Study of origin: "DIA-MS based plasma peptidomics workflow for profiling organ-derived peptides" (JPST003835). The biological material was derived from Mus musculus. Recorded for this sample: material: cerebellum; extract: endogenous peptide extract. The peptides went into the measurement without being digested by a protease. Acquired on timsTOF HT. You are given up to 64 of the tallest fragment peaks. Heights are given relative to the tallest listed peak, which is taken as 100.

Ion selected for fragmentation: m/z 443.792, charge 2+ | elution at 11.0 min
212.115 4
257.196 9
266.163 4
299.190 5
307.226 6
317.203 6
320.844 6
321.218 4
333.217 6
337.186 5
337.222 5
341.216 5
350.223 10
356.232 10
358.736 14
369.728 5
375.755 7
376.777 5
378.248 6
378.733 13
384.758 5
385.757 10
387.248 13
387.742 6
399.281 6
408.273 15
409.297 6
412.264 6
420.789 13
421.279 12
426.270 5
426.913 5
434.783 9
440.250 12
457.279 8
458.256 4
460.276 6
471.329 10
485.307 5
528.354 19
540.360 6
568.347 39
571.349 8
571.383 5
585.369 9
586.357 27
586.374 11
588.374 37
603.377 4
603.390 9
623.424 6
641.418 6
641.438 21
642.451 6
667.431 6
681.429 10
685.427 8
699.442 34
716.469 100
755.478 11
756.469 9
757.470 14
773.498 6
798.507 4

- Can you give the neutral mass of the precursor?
  885.569 Da, calculated as (m/z − 1.00728) × 2.

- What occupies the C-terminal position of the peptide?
  Leucine or isoleucine [L/I].

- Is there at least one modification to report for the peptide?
  No, there is none to report.

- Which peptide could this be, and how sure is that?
  AVKKTLNI 0.99

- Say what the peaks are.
  - y4, 460.276
- y5, 588.374
- y6, 716.469
- y6++, 358.736
- y7++, 408.273
- b5, 528.354
- b6, 641.438
- b6++, 321.218
- b7, 755.478
- b7++, 378.248
- y5-NH3, 571.349
- y6-NH3, 699.442
- y6-NH3++, 350.223
- y7-NH3, 798.507
- b4-H2O, 409.297
- b6-H2O, 623.424
- b7-NH3++, 369.728
- precursor-H2O++, 434.783
- internal-KK, 257.196
- internal-KTLN, 457.279
- internal-KKTL, 471.329

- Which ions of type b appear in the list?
  b5, b6 and b7.